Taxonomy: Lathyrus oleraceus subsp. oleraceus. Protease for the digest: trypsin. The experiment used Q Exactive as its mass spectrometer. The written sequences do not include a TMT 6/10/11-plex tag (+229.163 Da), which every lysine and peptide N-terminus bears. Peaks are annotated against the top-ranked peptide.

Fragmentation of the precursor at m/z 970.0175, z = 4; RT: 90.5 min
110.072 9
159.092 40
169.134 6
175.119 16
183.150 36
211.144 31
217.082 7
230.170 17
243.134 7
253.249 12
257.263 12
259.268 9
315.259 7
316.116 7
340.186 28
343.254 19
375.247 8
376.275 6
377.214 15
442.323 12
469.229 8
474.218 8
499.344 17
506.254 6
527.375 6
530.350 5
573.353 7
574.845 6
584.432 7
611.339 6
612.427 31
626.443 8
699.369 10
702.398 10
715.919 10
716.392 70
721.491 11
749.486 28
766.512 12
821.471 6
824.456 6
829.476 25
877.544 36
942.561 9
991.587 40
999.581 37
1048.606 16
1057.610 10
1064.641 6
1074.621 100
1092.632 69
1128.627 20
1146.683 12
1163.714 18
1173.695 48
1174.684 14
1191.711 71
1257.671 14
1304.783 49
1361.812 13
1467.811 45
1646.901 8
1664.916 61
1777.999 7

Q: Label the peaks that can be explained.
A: 175.119 (y1 +R), 377.214 (y3 +TT), 506.254 (y4 +E), 716.392 (y6 +PL), 829.476 (y7 +L), 942.561 (y8 +L), 999.581 (y9 +G), 1128.627 (y10 +E), 1257.671 (y11 +E), 1467.811 (y13 +PL), 343.254 (b1 +I), 442.323 (b2 +V), 499.344 (b3 +G), 612.427 (b4 +L), 749.486 (b5 +H), 375.247 (b5++), 877.544 (b6 +Q), 991.587 (b7 +N), 1092.632 (b8 +T), 1191.711 (b9 +V), 1304.783 (b10 +I), 1361.812 (b11 +G), 1664.916 (b14 +STD), 1777.999 (b15 +I), 699.369 (y6-NH3), 1074.621 (b8-H2O), 1173.695 (b9-H2O), 1174.684 (b9-NH3), 715.919 (b12-H2O++), 1646.901 (b14-H2O), 824.456 (b14-NH3++), 315.259 (a1), 584.432 (a4), 721.491 (a5), 1064.641 (a8), 1163.714 (a9), 183.150 (internal PL-CO), 211.144 (internal PL), 217.082 (internal TD), 243.134 (internal LE), 316.116 (internal EEG), 340.186 (internal EPL), 469.229 (internal EPLE), 110.072 (imm(H)), 159.092 (imm(W)), 230.170 (intact tag)

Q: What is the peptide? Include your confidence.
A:
* IVGLHQNTVIGSTDITDTWEPLEEGLLPLETTR, probability 99%